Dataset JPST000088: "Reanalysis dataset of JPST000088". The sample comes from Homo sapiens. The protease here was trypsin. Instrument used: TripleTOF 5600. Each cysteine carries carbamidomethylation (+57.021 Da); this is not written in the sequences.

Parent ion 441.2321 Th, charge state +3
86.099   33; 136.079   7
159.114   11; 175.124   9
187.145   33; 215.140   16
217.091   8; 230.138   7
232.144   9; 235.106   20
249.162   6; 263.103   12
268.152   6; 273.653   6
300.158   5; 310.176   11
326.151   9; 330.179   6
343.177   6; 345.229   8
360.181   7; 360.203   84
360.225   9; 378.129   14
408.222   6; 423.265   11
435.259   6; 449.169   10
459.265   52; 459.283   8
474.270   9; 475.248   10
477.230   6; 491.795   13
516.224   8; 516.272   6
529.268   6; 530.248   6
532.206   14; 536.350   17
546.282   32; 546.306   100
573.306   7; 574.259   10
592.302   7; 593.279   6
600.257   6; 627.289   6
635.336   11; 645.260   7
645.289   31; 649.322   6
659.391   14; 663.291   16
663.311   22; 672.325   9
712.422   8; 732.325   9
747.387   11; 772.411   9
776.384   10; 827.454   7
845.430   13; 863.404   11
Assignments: 360.203: y3 +GQR, 459.265: y4 +V, 230.138: y4^2, 546.306: y5 +S, 273.653: y5^2, 659.391: y6 +L, 215.140: b2 +TL, 477.230: b4 +DF, 663.291: b6 +DA, 776.384: b7 +L, 863.404: b8 +S, 343.177: y3-NH3, 529.268: y5-NH3, 712.422: y7-H2O, 574.259: b5-H2O, 645.289: b6-H2O, 187.145: a2, 263.103: internal DF, 300.158: internal DAL, 378.129: internal DFD, 449.169: internal DFDA, 86.099: imm. L/I
Proposed peptide: TLDFDALSVGQR, very high, 99%
Mods: none | Theoretical neutral mass: 1320.6674 Da | Error: +5.4 ppm | Matched intensity: 55% | Bonds covered: 6 of 11 | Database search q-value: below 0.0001 | Order not fixed by the main ion series: T1-L2, D3-F4, D5-A6, G10-R12